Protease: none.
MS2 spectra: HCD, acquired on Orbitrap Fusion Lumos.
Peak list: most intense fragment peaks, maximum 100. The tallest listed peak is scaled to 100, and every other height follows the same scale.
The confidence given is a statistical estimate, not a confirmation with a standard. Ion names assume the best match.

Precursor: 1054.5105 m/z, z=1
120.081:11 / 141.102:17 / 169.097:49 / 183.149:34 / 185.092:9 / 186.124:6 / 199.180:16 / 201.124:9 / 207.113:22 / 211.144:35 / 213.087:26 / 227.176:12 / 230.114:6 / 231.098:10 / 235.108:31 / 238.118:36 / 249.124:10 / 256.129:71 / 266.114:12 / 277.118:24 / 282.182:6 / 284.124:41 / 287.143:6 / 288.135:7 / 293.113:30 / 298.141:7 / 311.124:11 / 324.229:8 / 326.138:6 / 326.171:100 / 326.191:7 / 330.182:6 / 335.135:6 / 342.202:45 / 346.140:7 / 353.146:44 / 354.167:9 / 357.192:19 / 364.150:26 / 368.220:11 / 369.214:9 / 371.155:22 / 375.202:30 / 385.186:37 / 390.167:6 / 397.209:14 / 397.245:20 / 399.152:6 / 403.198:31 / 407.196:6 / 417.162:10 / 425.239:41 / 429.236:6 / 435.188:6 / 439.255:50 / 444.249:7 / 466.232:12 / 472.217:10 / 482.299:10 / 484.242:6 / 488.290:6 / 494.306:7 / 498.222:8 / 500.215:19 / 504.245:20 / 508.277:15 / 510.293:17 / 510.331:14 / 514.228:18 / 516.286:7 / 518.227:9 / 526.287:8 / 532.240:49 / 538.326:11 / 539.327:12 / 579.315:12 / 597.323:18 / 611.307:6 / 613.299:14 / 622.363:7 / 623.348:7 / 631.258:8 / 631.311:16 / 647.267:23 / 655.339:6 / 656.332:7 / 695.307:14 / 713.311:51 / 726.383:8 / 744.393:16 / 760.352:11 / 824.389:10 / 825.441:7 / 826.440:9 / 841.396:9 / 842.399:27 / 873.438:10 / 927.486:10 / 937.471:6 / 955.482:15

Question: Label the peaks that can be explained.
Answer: 311.124 y2 +EY, 713.311 y6, 227.176 b2 +LL, 342.202 b3 +D, 439.255 b4 +P, 510.293 b5 +A, 597.323 b6 +S, 744.393 b7 +F, 873.438 b8 +E, 293.113 y2-H2O, 695.307 y6-H2O, 579.315 b6-H2O, 726.383 b7-H2O, 199.180 a2, 482.299 a5, 120.081 immonium F

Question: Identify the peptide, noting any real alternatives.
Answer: LLDPASFEY - 0.99

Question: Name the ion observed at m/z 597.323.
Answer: The peak at m/z 597.323 is b6: the first 6 residues (LLDPAS), charge 1+.